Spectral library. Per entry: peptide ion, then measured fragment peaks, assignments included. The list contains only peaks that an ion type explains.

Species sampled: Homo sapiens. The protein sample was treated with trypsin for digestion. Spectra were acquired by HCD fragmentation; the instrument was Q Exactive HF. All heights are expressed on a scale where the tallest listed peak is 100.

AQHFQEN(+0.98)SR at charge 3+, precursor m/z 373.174
(120.081,25) = imm F / (158.092,10) = y1-NH3 / (175.119,23) = y1
(183.076,2) = b2-NH3 / (200.103,2) = b2 / (244.140,3) = y2-H2O
(245.125,7) = y2-NH3 / (257.140,5) = internal HF-CO / (262.151,100) = y2
(266.125,3) = internal QH / (285.135,7) = internal HF / (319.151,6) = b3-H2O
(337.162,10) = b3 / (359.168,2) = y3-H2O / (360.153,4) = y3-NH3
(377.178,12) = y3 / (413.193,6) = internal QHF / (484.232,2) = b4
(488.208,5) = y4-H2O / (506.220,5) = y4 / (617.255,4) = y5-NH3
(634.277,2) = y5 / (781.349,3) = y6
ID confidence: very strong